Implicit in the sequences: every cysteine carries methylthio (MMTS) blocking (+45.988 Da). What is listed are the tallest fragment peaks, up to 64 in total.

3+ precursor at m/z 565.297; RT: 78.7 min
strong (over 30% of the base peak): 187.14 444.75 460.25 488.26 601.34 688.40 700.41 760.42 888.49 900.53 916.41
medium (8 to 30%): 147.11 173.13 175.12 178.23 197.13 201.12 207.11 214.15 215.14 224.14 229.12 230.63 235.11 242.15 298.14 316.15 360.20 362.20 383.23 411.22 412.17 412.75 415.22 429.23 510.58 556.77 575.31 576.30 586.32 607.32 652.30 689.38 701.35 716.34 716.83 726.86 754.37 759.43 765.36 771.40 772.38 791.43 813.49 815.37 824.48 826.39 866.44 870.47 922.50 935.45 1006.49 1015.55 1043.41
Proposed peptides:
1. KVDGSVN[+0.9840]AYAINVSQK	99%
Molecular formula: C73H120N20O26
Share of listed intensity explained: 15%
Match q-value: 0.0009
Source protein: U4/U6.U5 small nuclear ribonucleoprotein 27 kDa protein (Snrnp27, Q8K194)
Location: 119-134
Species: Mus musculus
Observed mass: 1692.869 Da
Matched peaks:
y1 147.11
y3 362.20
y5 575.31
y6 688.40
y7 759.43
y8 922.50
b6 586.32
b7 701.35
b8 772.38
b9 935.45
b10 1006.49
b8-H2O 754.37

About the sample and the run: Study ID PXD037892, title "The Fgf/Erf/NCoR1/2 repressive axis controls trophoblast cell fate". The sample material stems from Mus musculus. The proteins were cleaved with trypsin. These are HCD spectra.